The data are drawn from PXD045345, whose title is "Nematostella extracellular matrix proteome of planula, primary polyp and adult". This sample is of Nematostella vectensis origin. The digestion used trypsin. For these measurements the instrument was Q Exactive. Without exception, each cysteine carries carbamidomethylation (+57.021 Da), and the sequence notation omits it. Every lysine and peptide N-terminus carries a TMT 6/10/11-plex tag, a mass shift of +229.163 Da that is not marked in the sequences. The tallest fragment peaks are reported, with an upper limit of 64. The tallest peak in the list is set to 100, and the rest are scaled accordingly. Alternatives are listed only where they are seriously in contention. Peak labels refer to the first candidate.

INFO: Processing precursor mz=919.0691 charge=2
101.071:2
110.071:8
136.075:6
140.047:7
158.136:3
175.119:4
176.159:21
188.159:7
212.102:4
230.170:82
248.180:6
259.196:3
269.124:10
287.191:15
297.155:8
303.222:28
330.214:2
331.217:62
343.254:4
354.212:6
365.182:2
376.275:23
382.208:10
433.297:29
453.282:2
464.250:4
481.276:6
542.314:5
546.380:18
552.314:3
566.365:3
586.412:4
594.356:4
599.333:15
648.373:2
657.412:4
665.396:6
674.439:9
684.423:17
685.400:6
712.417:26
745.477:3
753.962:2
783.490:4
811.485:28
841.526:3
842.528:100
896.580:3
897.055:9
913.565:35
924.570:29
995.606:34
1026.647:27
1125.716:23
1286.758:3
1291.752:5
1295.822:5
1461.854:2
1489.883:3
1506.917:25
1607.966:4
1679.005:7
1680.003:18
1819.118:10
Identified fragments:
101.071  immonium Q
212.102  internal-PN
230.170  whole tag
269.124  internal-PNG
297.155  internal-PAQ
303.222  a1
331.217  b1
376.275  y1
382.208  internal-PNGI
433.297  y2
481.276  internal-PNGIV
542.314  b3
546.380  y3
594.356  internal-PNGIVL
599.333  b4
657.412  y4-NH3
674.439  y4
684.423  a5
712.417  b5
745.477  y5
753.962  y13++
783.490  a6
811.485  b6
842.528  y6
896.580  a7
913.565  y7
924.570  b7
995.606  b8
1026.647  y8
1125.716  y9
1291.752  b11
1295.822  y11
1461.854  b13
1489.883  y13-NH3
1506.917  y13
Best match: TPNGIVLAPAQLGK
Reliability: confident
Close rivals: none
Modifications: only the fixed ones; Calculated mass: 1836.1239 Da; Precursor mass error: -0.1 ppm; Bonds covered: 12 of 13; Protein match: Dynein heavy chain, cytoplasmic (NEMVEDRAFT_v1g241316, A7RXA1); Location: 2644-2657; Species: Nematostella vectensis; Stretches of unproven order: P2-N3